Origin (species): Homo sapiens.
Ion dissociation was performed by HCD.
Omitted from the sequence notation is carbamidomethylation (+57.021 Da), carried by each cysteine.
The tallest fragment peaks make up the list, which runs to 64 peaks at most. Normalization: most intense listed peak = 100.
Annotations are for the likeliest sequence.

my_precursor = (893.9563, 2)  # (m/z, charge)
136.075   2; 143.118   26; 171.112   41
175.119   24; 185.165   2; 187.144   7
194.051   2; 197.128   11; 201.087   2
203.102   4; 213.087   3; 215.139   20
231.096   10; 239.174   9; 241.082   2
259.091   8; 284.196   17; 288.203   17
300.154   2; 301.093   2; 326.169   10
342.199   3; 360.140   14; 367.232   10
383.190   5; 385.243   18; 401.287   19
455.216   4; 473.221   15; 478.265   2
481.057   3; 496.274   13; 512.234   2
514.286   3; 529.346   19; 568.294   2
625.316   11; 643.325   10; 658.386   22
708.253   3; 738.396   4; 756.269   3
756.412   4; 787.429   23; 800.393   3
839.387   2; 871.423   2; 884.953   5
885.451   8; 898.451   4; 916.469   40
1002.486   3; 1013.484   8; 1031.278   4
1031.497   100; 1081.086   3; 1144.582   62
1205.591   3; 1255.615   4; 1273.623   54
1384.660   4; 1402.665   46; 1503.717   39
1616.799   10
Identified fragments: 143.118 (a2), 171.112 (b2), 175.119 (y1), 187.144 (internal-LT-28), 197.128 (internal-LT-18), 203.102 (internal-TE-28), 213.087 (internal-TE-18), 215.139 (internal-LT), 231.096 (internal-TE), 241.082 (internal-EE-18), 259.091 (internal-EE), 284.196 (b3), 288.203 (y2), 360.140 (internal-TEE), 367.232 (b4-18), 385.243 (b4), 401.287 (y3), 473.221 (internal-LTEE), 496.274 (b5-18), 514.286 (b5), 529.346 (y4), 625.316 (b6-18), 643.325 (b6), 658.386 (y5), 738.396 (b7-18), 756.412 (b7), 787.429 (y6), 800.393 (y13-17^2+), 884.953 (parent-18^2+), 885.451 (parent-18^2+ isotope), 916.469 (y7), 1013.484 (y8-18), 1031.497 (y8), 1144.582 (y9), 1255.615 (y10-18), 1273.623 (y10), 1384.660 (y11-18), 1402.665 (y11), 1503.717 (y12), 1616.799 (y13)
Peptide: AVLTEELDEEEQLLR
Assignment confidence: firm
Error: -0.9 ppm; Matched intensity: 91%; Cleavages seen: 13 of 14; Species: Homo sapiens; Neutral mass: 1785.898 Da